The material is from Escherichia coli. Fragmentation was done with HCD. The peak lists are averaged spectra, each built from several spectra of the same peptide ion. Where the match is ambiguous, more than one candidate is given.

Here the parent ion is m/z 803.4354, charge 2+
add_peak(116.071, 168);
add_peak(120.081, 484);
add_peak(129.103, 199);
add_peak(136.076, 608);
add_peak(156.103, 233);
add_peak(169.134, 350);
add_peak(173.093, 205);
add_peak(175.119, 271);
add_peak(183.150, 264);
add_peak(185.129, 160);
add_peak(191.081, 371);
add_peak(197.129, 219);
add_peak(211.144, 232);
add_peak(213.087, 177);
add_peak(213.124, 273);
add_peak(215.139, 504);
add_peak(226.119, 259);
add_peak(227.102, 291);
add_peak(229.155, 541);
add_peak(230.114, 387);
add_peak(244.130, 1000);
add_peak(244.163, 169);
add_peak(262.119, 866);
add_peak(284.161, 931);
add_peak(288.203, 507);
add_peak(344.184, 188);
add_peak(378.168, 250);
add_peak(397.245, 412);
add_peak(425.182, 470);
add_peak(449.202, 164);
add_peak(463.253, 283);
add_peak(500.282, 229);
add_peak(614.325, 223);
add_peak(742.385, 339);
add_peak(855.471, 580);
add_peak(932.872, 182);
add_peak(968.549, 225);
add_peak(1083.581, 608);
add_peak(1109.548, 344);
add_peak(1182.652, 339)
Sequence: FA[Trimethyl]YVDILQNPDIR
Estimated probability: 99%
PTMs: trimethylation on A2 | Explained intensity: 32% | Backbone bonds with an ion: 9 of 12 | Taxon: Escherichia coli | Residues the ladder does not order: F1-Y3, P10-D11
Annotated peaks:
136.08 Y immonium
1083.58 y9
855.47 y7
288.20 y2
120.08 F immonium
742.39 y6
1182.65 y10
175.12 y1
378.17 int(YVD)
500.28 y4
968.55 y8
614.33 y5